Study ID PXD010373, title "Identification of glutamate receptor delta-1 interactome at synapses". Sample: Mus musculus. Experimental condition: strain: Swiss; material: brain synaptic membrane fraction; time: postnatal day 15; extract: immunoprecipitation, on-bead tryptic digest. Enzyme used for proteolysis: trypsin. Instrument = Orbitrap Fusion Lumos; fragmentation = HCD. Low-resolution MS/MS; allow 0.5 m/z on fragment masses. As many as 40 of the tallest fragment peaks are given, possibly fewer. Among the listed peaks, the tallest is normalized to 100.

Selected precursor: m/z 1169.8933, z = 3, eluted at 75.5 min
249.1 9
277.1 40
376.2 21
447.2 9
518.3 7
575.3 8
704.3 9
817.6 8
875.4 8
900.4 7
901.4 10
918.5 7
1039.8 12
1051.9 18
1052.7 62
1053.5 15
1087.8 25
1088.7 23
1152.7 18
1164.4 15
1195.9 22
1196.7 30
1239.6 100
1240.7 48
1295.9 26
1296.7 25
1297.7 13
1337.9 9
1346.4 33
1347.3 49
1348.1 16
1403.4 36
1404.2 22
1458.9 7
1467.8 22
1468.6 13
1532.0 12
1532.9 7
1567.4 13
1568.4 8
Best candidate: FEVAQELTLSSEAPQEADSFMGVESGHIKEGGK - 90%
Molecular formula: C151H235N39O55S
Precursor error: +2.0 ppm
Cleavages seen: 11 of 32
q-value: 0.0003
Ion assignments:
249.1: a2
277.1: b2
376.2: b3
447.2: b4
518.3: y5
575.3: b5
704.3: b6
817.6: b7
900.4: b8-H2O
901.4: b8-NH3
918.5: b8
1051.9: y20++
1087.8: y21++
1195.9: y23++
1295.9: y25++
1346.4: y26++